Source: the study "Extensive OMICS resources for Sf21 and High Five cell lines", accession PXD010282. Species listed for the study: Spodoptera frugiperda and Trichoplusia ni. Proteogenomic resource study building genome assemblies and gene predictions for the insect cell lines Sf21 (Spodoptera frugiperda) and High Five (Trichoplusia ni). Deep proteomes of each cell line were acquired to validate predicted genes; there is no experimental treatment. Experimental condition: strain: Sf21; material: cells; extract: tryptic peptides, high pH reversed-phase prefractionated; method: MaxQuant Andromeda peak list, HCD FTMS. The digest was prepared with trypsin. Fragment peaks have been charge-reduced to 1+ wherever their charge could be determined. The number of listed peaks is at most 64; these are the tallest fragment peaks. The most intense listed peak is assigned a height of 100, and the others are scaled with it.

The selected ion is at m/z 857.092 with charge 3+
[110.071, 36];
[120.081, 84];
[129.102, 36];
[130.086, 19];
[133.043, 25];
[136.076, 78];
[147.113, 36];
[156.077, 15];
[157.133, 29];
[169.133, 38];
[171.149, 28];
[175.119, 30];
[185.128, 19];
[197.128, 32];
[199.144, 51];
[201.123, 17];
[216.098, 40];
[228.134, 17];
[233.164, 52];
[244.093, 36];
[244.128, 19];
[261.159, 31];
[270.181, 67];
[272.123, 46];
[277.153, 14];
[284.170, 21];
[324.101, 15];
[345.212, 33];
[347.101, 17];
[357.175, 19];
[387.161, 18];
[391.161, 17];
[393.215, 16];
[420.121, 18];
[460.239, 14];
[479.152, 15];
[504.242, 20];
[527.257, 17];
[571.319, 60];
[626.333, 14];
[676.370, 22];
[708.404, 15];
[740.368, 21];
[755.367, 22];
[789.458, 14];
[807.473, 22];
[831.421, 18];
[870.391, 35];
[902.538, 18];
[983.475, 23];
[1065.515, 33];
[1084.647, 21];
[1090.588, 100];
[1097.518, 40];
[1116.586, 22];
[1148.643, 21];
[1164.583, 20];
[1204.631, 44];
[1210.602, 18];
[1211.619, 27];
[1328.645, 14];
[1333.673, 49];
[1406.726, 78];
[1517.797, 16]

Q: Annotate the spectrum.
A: 147.113 y1 | 284.170 y2 | 527.257 y4 | 755.367 y6 | 870.391 y7 | 983.475 y8 | 1097.518 y9 | 1210.602 y10 | 1406.726 y12 | 261.159 b2 | 504.242 b4 | 129.102 y1-H2O | 130.086 y1-NH3 | 233.164 a2 | 347.101 internal DAC(cam) | 357.175 internal DQL | 391.161 internal FDQ | 110.071 imm H | 120.081 imm F | 133.043 imm C(cam)

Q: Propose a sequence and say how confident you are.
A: IFDQLDAC(cam)VTPVLNIDEVNEHK
Confidence: 99%

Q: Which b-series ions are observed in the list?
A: b2 and b4.

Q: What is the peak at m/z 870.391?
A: The peak at m/z 870.391 is the ion y7, which here means the last 7 residues (DEVNEHK), charge 1+.

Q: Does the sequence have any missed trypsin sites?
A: No missed cleavages.